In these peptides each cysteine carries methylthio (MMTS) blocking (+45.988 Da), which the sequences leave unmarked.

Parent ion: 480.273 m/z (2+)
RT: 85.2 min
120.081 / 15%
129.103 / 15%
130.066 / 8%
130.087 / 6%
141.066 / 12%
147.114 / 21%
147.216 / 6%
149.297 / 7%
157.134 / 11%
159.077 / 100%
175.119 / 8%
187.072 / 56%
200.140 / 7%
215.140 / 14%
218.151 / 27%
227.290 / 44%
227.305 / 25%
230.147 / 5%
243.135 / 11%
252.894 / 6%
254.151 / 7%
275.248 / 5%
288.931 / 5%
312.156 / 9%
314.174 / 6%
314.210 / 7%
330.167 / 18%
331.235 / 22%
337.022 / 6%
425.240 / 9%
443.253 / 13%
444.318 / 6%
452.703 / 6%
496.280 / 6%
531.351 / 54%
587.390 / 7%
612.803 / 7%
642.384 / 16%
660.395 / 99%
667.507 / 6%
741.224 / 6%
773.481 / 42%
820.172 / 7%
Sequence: DALESLLAK
Confidence: secure
Close rivals: none
Modifications: none
Formula: C42H74N10O15
Monoisotopic mass: 958.5335 Da
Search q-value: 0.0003
Labelled peaks:
- 159.077: a2
- 660.395: y6
- 187.072: b2
- 531.351: y5
- 773.481: y7
- 218.151: y2
- 331.235: y3
- 147.114: y1
- 330.167: internal LES
- 642.384: y6-H2O
- 129.103: y1-H2O
- 215.140: internal LE-CO
- 443.253: internal LESL
- 243.135: internal LE
- 312.156: internal LES-H2O
- 314.210: y3-NH3
- 200.140: y2-H2O
- 130.087: y1-NH3
- 314.174: internal ALE
- 444.318: y4

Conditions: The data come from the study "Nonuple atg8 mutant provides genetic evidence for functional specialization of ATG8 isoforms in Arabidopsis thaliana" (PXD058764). Taxon: Arabidopsis thaliana. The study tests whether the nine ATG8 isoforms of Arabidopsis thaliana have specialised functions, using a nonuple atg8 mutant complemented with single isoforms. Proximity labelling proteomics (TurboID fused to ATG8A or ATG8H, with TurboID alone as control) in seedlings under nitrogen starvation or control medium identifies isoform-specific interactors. Sample conditions: strain: Col-0; material: seedlings, 7-day-old; extract: streptavidin pull-down of biotinylated proteins, on-bead trypsin digest. The proteins had been digested by trypsin. The fragmentation method was HCD, and the measurements were made on Orbitrap Exploris 480.